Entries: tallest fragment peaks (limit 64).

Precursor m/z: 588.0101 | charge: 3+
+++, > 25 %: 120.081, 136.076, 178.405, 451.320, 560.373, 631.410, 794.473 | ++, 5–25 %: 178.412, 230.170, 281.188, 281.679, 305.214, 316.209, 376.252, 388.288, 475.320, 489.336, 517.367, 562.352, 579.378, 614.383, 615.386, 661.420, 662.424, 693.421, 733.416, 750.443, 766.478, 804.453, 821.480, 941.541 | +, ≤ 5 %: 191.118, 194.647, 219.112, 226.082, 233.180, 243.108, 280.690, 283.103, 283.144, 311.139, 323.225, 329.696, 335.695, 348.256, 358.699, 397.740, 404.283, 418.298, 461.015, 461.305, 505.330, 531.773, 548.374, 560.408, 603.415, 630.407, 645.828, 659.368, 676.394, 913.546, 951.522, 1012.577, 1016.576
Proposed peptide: (+304.21)-AIAAYFAGNQK(+304.21) [99%]
Molecular formula: C69[13C]14H130N16[15N]4O21 | Error: +0.8 ppm | Share of listed intensity explained: 74% | Bond coverage: 10 of 10 | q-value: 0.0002 | Source protein: Arfaptin-1 (ARFIP1, P53367) | Residues whose order the peaks leave open: none
Peak annotations: b4 = 631.410, b5 = 794.473, Imm-F = 120.081, Imm-Y = 136.076, y1 = 451.320, b3 = 560.373, y4 = 750.443, b1 = 376.252, b2 = 489.336, y2 = 579.378, y4-17 = 733.416, intact tag = 305.214, a5 = 766.478, y5 = 821.480, b6 = 941.541, y2-17 = 562.352, y3 = 693.421, y5-17 = 804.453, y2-17^2 = 281.679, internal-NQ = 243.108, internal-FA-28 = 191.118, internal-YF-28 = 283.144, internal-FA = 219.112, a4 = 603.415, b7 = 1012.577, y3-17 = 676.394, internal-YF = 311.139, y6-17 = 951.522, a1 = 348.256, a6 = 913.546

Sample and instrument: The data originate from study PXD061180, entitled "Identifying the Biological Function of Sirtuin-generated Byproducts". Origin (species): Homo sapiens. Recorded for this sample: strain: HCT116; material: cell lysate; extract: soluble fraction after 48-58 °C heat gradient; multiplexed treatments: water control, O-acetyl-ADP-ribose, ADP-ribose, nicotinamide, NAD, AMP (1 mM each). Enzymatic digestion was performed using trypsin. Note that the data were acquired on Orbitrap Fusion Lumos with HCD fragmentation.